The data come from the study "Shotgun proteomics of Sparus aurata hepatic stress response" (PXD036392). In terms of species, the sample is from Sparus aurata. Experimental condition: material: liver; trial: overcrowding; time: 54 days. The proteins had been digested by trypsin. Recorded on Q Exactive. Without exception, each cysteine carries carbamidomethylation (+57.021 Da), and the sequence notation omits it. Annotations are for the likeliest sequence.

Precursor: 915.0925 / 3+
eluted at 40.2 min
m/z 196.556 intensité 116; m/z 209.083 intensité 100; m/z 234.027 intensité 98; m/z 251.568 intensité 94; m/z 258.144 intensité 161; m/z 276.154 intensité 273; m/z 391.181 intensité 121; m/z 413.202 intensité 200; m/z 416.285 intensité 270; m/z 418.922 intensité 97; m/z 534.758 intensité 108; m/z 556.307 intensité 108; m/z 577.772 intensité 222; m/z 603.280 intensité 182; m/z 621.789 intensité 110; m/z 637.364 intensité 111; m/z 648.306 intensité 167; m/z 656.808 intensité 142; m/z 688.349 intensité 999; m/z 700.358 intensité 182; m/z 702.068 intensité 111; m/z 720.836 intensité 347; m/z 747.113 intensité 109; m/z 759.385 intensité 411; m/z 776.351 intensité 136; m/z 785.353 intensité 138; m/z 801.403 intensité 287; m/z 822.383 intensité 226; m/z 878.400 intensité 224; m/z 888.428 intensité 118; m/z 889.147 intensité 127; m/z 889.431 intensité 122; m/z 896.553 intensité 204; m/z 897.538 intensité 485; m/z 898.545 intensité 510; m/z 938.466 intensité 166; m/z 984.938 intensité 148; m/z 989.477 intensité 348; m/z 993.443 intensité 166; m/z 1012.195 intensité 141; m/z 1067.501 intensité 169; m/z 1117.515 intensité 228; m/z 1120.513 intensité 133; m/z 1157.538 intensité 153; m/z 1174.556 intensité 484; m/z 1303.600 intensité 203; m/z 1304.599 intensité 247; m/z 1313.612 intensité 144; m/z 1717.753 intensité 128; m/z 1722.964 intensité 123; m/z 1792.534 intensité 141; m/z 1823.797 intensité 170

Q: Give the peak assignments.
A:
276.154  y2
391.181  y3
688.349  y6
759.385  y7
888.428  y8
989.477  y9
1174.556  y11
1303.600  y12
700.358  b6
801.403  b7
938.466  b8
1067.501  b9
577.772  b10^2
656.808  b12^2
720.836  b13^2
785.353  b14^2
1120.513  b21^2
258.144  y2-18
1157.538  y11-17
776.351  b14-18^2
413.202  int. PSLD
889.431  y8+i
1304.599  y12+i

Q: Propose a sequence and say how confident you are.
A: DESIRVTHESSAQEGQTEAPSLDEK
Certainty: 99%
Runners-up: none in contention

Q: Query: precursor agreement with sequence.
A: Using the theoretical m/z of 915.0933, one obtains an error of -0.9 ppm.

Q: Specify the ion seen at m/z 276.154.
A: The signal at m/z 276.154 corresponds to y2, namely the last 2 residues (EK), charge 1+.

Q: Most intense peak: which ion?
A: m/z 688.349 is identified as y6, representing the last 6 residues (PSLDEK), charge 1+.

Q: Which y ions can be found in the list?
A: y2, y3, y6, y7, y8, y9, y11 and y12.